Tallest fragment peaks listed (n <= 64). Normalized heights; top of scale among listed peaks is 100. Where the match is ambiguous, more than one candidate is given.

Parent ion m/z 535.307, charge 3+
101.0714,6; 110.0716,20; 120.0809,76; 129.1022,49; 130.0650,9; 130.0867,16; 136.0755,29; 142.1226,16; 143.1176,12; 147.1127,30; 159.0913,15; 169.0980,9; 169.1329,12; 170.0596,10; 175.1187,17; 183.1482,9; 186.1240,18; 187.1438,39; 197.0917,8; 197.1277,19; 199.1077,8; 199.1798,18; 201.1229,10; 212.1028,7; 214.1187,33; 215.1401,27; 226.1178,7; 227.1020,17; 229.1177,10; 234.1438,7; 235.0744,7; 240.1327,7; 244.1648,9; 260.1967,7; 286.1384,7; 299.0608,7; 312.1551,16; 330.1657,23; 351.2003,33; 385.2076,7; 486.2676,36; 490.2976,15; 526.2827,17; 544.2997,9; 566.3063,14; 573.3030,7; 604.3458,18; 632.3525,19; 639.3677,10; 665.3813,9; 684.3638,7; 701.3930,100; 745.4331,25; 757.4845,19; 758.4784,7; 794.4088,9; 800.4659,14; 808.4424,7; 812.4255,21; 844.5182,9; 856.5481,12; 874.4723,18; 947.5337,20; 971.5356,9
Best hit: LTLDTIFVPNTGK[Carbamidomethyl]K, probability 70%
Precursor neutral mass: 1602.899 Da
Explained peaks: 120.0809 = immonium F | 129.1022 = y1-H2O | 130.0867 = y1-NH3 | 147.1127 = y1 | 187.1438 = a2 | 197.1277 = b2-H2O | 201.1229 = int(LD-CO) | 212.1028 = int(PN) | 215.1401 = b2 | 229.1177 = int(LD) | 312.1551 = int(TLD-H2O) | 330.1657 = int(TLD) | 351.2003 = y6++ | 490.2976 = y4 | 526.2827 = b5-H2O | 544.2997 = b5 | 604.3458 = y5 | 639.3677 = b6-H2O | 684.3638 = y6-NH3 | 701.3930 = y6 | 800.4659 = y7 | 947.5337 = y8

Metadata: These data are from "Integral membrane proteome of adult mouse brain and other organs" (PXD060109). Sampled organism(s): Mus musculus. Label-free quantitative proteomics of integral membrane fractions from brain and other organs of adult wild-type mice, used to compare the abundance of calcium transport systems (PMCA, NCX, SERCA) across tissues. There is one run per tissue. Sample details: genotype: wild type; material: lung; extract: integral membrane fraction (carbonate-extracted); time: adult. Protein cleavage by trypsin.